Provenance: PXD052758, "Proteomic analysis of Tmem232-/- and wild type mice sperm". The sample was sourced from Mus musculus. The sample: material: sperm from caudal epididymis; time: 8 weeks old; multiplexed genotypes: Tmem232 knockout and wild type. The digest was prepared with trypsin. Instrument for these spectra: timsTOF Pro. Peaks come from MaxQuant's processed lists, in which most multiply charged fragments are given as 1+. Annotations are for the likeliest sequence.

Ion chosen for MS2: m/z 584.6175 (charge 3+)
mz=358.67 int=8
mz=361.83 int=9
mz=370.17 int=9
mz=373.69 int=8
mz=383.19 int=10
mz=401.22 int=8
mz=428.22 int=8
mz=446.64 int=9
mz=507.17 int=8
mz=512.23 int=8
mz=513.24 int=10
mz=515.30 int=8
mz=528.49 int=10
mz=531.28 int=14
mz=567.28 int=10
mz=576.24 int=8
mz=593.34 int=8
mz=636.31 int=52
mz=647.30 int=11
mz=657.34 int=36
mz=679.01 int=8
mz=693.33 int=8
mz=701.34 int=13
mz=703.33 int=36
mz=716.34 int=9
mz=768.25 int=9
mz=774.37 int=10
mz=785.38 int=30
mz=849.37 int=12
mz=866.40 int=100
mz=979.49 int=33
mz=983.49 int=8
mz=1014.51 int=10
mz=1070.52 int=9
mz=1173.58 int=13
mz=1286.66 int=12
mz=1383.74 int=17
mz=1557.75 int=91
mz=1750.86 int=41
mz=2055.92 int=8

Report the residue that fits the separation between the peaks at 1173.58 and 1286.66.
Subtraction gives 113.08, which matches the residue mass of leucine or isoleucine (L/I) (113.08).

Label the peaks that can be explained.
ion	m/z
y4	531.28
b7	636.31
y12²⁺	701.34
y6	703.33
b14-NH3²⁺	716.34
y7-NH3	849.37
y7	866.40
y8	979.49
y10	1173.58
y11	1286.66
y14	1557.75

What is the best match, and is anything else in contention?
GHGVDLGHIYGDNLER
Confidence: 0.99
Could also be: -

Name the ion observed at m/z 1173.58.
The signal at m/z 1173.58 is annotated y10: the last 10 residues (GHIYGDNLER), charge 1+.